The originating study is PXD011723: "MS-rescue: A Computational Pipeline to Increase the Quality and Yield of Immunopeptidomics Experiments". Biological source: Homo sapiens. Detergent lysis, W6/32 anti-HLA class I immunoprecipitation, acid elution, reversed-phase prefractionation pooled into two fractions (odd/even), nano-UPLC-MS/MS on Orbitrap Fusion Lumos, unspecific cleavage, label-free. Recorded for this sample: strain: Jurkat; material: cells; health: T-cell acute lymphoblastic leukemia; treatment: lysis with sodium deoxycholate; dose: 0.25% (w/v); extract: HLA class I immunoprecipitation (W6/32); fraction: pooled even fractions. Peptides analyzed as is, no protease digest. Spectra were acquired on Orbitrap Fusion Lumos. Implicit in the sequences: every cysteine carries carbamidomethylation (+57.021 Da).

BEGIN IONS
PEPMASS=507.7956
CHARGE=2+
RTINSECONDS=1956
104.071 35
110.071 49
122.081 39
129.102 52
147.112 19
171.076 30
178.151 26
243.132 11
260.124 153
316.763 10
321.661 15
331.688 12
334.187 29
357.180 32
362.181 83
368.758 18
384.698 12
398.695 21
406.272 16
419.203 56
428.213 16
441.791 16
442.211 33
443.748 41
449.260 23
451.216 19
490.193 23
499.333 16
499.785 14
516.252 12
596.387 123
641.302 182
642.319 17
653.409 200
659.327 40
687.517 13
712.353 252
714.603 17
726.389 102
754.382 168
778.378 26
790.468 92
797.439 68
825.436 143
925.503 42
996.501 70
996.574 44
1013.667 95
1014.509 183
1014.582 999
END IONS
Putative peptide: [-17.0265]-QLHGPPRVK, probability 99%
Calculated monoisotopic mass: 1013.5770 Da | Bond coverage: 5 of 8 | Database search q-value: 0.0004 | From protein: Basigin (BSG, P35613) | Position in protein: 216-224 | Precursor neutral mass: 1013.577 Da
Fragment assignments:
y1 +K 147.112
y4 +PRV 499.333
y5 +P 596.387
y6 +G 653.409
y7 +H 790.468
b3 +[-17.0265]-QLH 362.181
b4 +G 419.203
b5 +P 516.252
y1-H2O 129.102
a3 334.187
prec 1014.582
imm(H) 110.071